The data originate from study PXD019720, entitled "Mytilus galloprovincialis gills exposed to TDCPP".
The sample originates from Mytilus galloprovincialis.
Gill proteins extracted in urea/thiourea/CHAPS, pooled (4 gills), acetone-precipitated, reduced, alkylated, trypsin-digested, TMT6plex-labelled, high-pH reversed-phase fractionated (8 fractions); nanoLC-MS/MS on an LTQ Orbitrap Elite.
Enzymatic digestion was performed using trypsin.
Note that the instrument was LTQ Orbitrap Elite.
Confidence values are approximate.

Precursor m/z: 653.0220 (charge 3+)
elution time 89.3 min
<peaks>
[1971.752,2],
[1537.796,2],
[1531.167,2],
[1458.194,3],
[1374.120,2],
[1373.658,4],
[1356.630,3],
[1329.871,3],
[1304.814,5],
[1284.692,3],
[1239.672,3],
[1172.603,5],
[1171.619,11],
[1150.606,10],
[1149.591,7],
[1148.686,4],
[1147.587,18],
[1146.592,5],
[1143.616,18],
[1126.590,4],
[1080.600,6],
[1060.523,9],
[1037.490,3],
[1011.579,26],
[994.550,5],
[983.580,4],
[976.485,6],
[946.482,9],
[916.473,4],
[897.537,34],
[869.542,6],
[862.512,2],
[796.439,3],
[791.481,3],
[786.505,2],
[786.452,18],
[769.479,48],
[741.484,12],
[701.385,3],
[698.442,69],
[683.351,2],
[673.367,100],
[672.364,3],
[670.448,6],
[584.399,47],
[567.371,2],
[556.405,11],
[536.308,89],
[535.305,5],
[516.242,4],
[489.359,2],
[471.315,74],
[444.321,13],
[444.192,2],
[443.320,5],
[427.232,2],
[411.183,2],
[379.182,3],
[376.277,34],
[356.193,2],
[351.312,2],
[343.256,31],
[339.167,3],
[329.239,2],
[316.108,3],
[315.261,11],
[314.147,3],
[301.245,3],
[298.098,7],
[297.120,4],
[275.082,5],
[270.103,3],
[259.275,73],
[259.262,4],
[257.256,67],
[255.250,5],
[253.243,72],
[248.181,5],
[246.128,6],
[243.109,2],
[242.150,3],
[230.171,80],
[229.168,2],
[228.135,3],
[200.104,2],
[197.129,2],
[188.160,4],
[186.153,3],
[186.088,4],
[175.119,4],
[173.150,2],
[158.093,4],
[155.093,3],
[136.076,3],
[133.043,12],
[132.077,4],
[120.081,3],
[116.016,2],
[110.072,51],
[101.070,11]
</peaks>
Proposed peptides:
- [+229.1629]-LQINAQNC[+57.0215]IHC[+57.0215]K[+229.1629], almost certain
PTMs: a TMT 6/10/11-plex tag on the N-terminus, carbamidomethylation on C8, carbamidomethylation on C11 and a TMT 6/10/11-plex tag on K12
Molecular formula: C77[13C]8H143N23[15N]2O23S2
Theoretical neutral mass: 1956.0439 Da
Intensity explained: 68%
Bonds covered: 11 of 11
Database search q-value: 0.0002
Neutral mass: 1956.044 Da
Residues the ladder does not order: none
Explained peaks: 101.070: Q immonium, 110.072: H immonium, 133.043: C(cam) immonium, 158.093: internal-NA-CO, 186.088: internal-NA, 200.104: internal-AQ, 228.135: internal-IN, 230.171: cleaved tag, 242.150: internal-QI, 243.109: internal-QN, 270.103: internal-HC[+57.0215]-CO, 275.082: internal-NC[+57.0215], 298.098: internal-HC[+57.0215], 314.147: internal-NAQ, 315.261: a(1), 343.256: b(1), 356.193: internal-QIN, 376.277: y(1), 411.183: internal-C[+57.0215]IH, 427.232: internal-QINA, 443.320: a(2), 471.315: b(2), 536.308: y(2), 556.405: a(3), 567.371: b(3)-NH3, 584.399: b(3), 670.448: a(4), 673.367: y(3), 698.442: b(4), 741.484: a(5), 769.479: b(5), 786.452: y(4), 869.542: a(6), 897.537: b(6), 946.482: y(5), 983.580: a(7), 994.550: b(7)-NH3, 1011.579: b(7), 1060.523: y(6), 1143.616: a(8), 1171.619: b(8), 1284.692: b(9), 1356.630: y(9)-NH3, 1373.658: y(9)